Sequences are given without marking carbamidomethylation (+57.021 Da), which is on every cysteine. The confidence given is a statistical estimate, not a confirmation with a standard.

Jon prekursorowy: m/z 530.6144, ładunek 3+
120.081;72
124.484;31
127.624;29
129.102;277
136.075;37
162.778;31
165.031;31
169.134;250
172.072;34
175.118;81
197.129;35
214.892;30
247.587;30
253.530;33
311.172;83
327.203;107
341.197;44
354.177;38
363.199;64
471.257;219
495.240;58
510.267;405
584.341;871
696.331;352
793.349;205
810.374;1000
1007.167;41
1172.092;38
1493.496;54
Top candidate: GDKAVIPVNGEFSTR (prob. 0.99)
Mods: none
Formula: C69H112N20O23
Error: +0.3 ppm
Matched intensity: 83%
Bond coverage: 8 of 14
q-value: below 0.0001
Source protein: Uncharacterized aminotransferase OR putativesoluble hydrogenase, small subunit (NVIE_011960, A0A060HFQ8)
Fragment annotation:
120.081;72 immonium F
124.484;31 unassigned
127.624;29 unassigned
129.102;277 unassigned
136.075;37 unassigned
162.778;31 unassigned
165.031;31 unassigned
169.134;250 internal PV-CO
172.072;34 internal NG
175.118;81 y1+
197.129;35 internal PV
214.892;30 unassigned
247.587;30 unassigned
253.530;33 unassigned
311.172;83 internal PVN
327.203;107 unassigned
341.197;44 b7++
354.177;38 b4-H2O+
363.199;64 y3+
471.257;219 b5+
495.240;58 y9-NH3++
510.267;405 y4+
584.341;871 b6+
696.331;352 y6+
793.349;205 y7-NH3+
810.374;1000 y7+
1007.167;41 unassigned
1172.092;38 unassigned
1493.496;54 unassigned

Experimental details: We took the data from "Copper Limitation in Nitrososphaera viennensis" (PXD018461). Organism: Nitrososphaera viennensis EN76. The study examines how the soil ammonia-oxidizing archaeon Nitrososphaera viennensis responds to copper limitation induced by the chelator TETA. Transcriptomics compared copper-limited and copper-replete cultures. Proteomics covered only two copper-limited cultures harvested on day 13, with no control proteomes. The sample: strain: EN76; material: cells; treatment: copper limitation (TETA chelator); time: 13 days; extract: TRIzol protein extract. Proteolysis was carried out with trypsin. The peptides were measured on Q Exactive Plus. Multiply charged fragments may be listed at their singly charged m/z, since the data were charge-deconvoluted.